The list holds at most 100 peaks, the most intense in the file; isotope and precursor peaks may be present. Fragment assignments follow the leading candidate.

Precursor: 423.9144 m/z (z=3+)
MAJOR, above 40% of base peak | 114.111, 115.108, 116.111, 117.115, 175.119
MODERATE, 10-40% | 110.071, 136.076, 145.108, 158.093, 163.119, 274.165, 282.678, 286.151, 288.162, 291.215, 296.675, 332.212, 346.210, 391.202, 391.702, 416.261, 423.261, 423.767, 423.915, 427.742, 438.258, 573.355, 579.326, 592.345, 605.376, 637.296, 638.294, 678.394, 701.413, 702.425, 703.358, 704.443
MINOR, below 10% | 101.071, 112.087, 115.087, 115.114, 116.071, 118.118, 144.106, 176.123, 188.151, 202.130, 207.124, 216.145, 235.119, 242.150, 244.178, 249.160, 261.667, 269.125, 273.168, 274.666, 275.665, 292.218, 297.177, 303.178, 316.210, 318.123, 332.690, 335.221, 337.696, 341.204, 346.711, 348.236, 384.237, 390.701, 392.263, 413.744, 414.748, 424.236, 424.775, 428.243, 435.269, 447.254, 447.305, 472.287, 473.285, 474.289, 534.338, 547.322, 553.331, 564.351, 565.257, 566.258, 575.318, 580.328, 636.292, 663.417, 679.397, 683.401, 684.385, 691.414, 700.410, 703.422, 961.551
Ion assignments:
175.119 → y1 +R
303.178 → y2 +Q
416.261 → y3 +L
579.326 → y4 +Y
678.394 → y5 +V
202.130 → b1 +(itraq4)-G
592.345 → b4 +RPH
296.675 → b4++
691.414 → b5 +V
346.210 → b5++
427.742 → b6++ +Y
158.093 → y1-NH3
286.151 → y2-NH3
341.204 → b2-NH3
438.258 → b3-NH3
575.318 → b4-NH3
288.162 → b4-NH3++
337.696 → b5-NH3++
564.351 → a4
663.417 → a5
423.915 → p+++
101.071 → immonium Q
110.071 → immonium H
112.087 → immonium R-NH3
136.076 → immonium Y
145.108 → whole tag
114.111 → reporter ion
115.108 → reporter ion
115.114 → reporter ion
116.111 → reporter ion
117.115 → reporter ion
118.118 → reporter ion isotope
176.123 → y1 isotope
297.177 → b4++ isotope
346.711 → b5++ isotope
428.243 → b6++ isotope
580.328 → y4 isotope
679.397 → y5 isotope
Interpretation: (itraq4)-GRPHVYLQR 99%
Monoisotopic mass: 1268.7224 Da | Share of listed intensity explained: 57% | Bonds covered: 6 of 8 | From protein: Uncharacterized protein KIAA2013 (Kiaa2013, Q91X21) | Protein's organism: Mus musculus | Observed mass: 1268.721 Da | Residues the ladder does not order: R2-H4

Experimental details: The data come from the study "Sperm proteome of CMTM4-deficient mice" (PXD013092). Material from Mus musculus was analysed. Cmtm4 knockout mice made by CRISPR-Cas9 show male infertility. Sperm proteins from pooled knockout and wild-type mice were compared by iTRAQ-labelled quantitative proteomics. Sample details: material: sperm; itraq mix: Cmtm4 knockout and wild type. Digestion protease: trypsin. Tandem mass spectra were obtained on Q Exactive.